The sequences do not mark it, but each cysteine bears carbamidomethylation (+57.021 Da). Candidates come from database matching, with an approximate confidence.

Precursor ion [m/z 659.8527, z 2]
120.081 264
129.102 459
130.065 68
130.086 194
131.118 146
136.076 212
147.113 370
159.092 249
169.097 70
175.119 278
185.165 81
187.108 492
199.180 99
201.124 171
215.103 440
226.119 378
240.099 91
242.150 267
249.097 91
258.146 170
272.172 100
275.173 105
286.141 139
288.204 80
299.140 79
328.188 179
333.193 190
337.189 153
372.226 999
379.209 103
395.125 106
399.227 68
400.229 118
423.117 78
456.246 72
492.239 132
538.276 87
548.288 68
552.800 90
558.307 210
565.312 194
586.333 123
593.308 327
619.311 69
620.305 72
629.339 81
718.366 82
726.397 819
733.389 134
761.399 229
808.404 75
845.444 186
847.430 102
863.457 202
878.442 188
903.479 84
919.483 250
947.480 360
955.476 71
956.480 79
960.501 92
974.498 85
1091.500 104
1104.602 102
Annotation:
129.102 y1-H2O+
130.086 y1-NH3+
147.113 y1+
159.092 immonium W
169.097 int PA
187.108 a2+
215.103 b2+
226.119 int PQ
242.150 int LQ
258.146 y2-NH3+
275.173 y2+
328.188 b3+
372.226 y3+
379.209 int LQH
456.246 b4+
492.239 int HPAW
552.800 y9++
558.307 y4+
565.312 a5+
593.308 b5+
629.339 y5+
726.397 y6+
761.399 b7+
863.457 y7+
919.483 a8+
947.480 b8+
974.498 y8-NH3+
1104.602 y9+
Candidate: DVLQHPAWPQK (prob. 0.99)
Chemical formula: C61H91N17O16; Mass error: +6.0 ppm; Bond coverage: 9 of 10; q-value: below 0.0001; Source protein: Collagen alpha-1(XVIII) chain (COL18A1, A0A6J2C5P1); Protein positions: 1648-1658; Protein's organism: Zalophus californianus; Neutral mass: 1317.691 Da

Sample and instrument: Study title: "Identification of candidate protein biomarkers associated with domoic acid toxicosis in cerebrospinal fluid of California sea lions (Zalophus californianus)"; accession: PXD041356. Sample species: Zalophus californianus. Sample details: material: cerebrospinal fluid; setting: stranded animals in rehabilitation, collected post-mortem. Proteins were subjected to digestion with trypsin. Acquisition was done on Orbitrap Fusion Lumos.